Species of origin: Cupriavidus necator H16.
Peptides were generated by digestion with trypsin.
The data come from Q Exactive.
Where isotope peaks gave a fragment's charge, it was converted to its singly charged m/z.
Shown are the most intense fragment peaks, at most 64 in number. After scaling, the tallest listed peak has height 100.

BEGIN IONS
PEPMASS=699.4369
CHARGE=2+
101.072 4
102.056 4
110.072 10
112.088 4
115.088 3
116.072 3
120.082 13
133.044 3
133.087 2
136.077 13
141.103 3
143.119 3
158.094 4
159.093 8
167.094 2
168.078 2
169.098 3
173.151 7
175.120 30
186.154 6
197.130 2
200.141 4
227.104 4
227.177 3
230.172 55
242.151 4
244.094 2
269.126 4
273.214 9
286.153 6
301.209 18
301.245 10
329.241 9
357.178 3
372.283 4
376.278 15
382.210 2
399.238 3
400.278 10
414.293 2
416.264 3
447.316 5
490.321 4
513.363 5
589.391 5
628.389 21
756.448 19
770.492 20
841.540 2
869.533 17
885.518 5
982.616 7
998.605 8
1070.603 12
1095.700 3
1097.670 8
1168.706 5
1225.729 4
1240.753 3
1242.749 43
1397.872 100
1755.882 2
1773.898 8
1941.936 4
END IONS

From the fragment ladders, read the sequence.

The precursor sits at m/z 699.4369 with charge 2+, so the neutral mass is 1396.859 Da.

y series, reading in from the C-terminus, initial value water plus a proton (19.018):
y1 175.120: +156.102 = R
y3 416.264: +241.144 = perhaps L/I + Q (order unknown)
y? 770.492: +354.228 = a gap, not read here
y? 885.518: +115.026 = D
y? 998.605: +113.087 = L/I
y? 1097.670: +99.065 = V
Subtract the last y ion from the whole peptide (MH+): 300.20 = A with the terminal +229.16

The b ladder begins at 1.007 (a proton) and is read from the N-terminus:
b1 301.209: +300.202 = A with the terminal +229.16
b2 400.278: +99.069 = V
b3 513.363: +113.085 = L/I
b4 628.389: +115.026 = D
b5 756.448: +128.059 = Q
b6 869.533: +113.085 = L/I
b7 982.616: +113.083 = L/I
b8 1095.700: +113.084 = L/I
What is left from the last b ion to MH+ less water: 284.16 = perhaps Q + R (order unknown)

The complement of y 175.120 lies 128.05 from b 1095.700: Q

Sequence matched: (tmt)-AVLDQLILQR (theoretical mass 1396.860 Da). The ladders do not distinguish L from I.

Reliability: 99%
Ion assignments: 175.120 [y1]; 416.264 [y3]; 770.492 [y6]; 885.518 [y7]; 998.605 [y8]; 1097.670 [y9]; 301.209 [b1]; 400.278 [b2]; 513.363 [b3]; 628.389 [b4]; 756.448 [b5]; 869.533 [b6]; 982.616 [b7]; 1095.700 [b8]; 158.094 [y1-NH3]; 286.153 [y2-NH3]; 399.238 [y3-NH3]; 273.214 [a1]; 372.283 [a2]; 841.540 [a6]; 1397.872 [parent]; 357.178 [int LDQ]; 101.072 [Imm-Q]; 112.088 [Imm-R-NH3]; 230.172 [whole tag]